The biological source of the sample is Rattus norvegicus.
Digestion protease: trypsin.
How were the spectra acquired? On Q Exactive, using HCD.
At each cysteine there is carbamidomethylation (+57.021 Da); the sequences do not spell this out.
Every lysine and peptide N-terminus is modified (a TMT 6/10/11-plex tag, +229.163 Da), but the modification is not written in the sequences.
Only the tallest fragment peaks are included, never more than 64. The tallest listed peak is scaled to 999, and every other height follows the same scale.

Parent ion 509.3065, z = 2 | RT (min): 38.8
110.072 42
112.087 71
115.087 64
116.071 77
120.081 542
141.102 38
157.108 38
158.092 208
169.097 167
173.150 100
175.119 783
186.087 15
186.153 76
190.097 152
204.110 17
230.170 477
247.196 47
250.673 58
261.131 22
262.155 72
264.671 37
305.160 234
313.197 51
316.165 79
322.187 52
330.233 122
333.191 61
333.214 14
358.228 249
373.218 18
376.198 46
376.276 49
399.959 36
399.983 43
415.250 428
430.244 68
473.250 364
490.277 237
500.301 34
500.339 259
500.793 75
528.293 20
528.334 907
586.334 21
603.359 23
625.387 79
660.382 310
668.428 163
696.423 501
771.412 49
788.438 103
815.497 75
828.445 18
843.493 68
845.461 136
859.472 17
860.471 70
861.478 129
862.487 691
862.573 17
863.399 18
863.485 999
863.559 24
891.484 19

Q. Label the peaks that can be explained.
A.
- y1, 175.119
- y2, 322.187
- y4, 490.277
- y5, 603.359
- y6, 660.382
- b1, 358.228
- b2, 415.250
- b3, 528.334
- b4, 625.387
- b5, 696.423
- b6, 843.493
- y1-H2O, 157.108
- y1-NH3, 158.092
- y2-NH3, 305.160
- y3-NH3, 376.198
- y4-NH3, 473.250
- y5-NH3, 586.334
- a1, 330.233
- a3, 500.339
- a5, 668.428
- a6, 815.497
- prec-H2O++, 500.301
- prec-NH3++, 500.793
- PA-CO internal, 141.102
- PA internal, 169.097
- PAF internal, 316.165
- immonium R-NH3, 112.087
- immonium F, 120.081
- tag ion, 230.170

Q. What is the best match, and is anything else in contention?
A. QGLPAFR
Chance of being right: 99%
Runners-up: n/a

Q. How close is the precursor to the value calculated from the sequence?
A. We calculate m/z 509.3058, so the error is +1.4 ppm.